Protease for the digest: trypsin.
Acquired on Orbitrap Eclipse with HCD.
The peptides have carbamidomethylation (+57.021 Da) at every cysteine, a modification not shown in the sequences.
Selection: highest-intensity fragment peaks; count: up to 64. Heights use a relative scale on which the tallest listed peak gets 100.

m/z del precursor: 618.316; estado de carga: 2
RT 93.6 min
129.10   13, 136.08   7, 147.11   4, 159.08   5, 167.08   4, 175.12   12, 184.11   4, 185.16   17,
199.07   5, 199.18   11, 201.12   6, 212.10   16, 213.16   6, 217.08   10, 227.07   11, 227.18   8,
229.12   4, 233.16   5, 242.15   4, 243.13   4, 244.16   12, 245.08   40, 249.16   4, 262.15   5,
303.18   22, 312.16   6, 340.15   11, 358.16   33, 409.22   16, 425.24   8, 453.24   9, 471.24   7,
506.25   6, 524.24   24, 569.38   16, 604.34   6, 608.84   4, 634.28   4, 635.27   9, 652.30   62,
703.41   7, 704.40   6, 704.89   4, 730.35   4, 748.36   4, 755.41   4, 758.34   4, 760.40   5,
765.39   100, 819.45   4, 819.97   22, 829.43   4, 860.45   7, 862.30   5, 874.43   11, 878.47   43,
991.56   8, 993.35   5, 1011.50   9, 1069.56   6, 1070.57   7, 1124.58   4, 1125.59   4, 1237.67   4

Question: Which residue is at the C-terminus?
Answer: It is arginine (R).

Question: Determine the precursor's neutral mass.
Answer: 1234.617 Da, from (m/z − 1.00728) × 2.

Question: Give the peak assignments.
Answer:
  175.12 y1
  262.15 y2
  409.22 y3
  524.24 y4
  652.30 y5
  765.39 y6
  878.47 y7
  991.56 y8
  245.08 b2
  358.16 b3
  471.24 b4
  635.27 y5-NH3
  748.36 y6-NH3
  227.07 b2-H2O
  340.15 b3-H2O
  453.24 b4-H2O
  217.08 a2
  199.18 internal LL-CO
  201.12 internal DL-CO
  227.18 internal LL
  229.12 internal DL
  242.15 internal LQ

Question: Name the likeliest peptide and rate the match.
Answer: EDLLLQDFSR (prob. 0.99)

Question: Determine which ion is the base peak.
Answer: For m/z 765.39, the assignment is y6: the last 6 residues (LQDFSR), charge 1+.

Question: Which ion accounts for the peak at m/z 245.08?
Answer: That's b2 at m/z 245.08, in other words the first 2 residues (ED), charge 1+.